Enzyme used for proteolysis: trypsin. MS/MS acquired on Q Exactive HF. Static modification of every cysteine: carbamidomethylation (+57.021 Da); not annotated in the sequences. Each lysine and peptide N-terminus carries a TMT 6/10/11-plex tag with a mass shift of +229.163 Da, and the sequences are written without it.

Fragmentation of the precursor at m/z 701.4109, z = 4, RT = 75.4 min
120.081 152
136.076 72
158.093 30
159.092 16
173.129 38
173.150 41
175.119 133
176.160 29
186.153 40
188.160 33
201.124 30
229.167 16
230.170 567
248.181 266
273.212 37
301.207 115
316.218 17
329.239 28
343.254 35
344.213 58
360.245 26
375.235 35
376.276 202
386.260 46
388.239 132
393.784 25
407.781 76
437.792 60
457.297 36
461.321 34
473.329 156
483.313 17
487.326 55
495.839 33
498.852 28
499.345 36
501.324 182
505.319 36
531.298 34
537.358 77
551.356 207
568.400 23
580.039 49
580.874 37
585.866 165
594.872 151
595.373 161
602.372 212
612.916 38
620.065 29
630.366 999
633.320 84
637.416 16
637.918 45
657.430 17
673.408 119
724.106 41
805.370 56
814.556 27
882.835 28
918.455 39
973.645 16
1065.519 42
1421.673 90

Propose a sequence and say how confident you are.
NLKPIKPMQFLGDEETVR (prob. 99%)

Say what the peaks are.
imm. F 120.081; y1-NH3 158.093; y1 175.119; whole tag 230.170; a1 316.218; b1 344.213; y3 375.235; b3++ 407.781; b2 457.297; b6+++ 461.321; b8+++ 537.358; b9+++ 580.039; y5 633.320; b13+++ 724.106; y7 805.370; b3 814.556; y8 918.455; y9 1065.519; y12 1421.673

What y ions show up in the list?
y1, y3, y5, y7, y8, y9 and y12.

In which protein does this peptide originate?
Phosphoglycerate mutase 1 (Pgam1, Q9DBJ1), residues 223 to 240.

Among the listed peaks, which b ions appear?
b1, b2, b3, b6, b8, b9 and b13.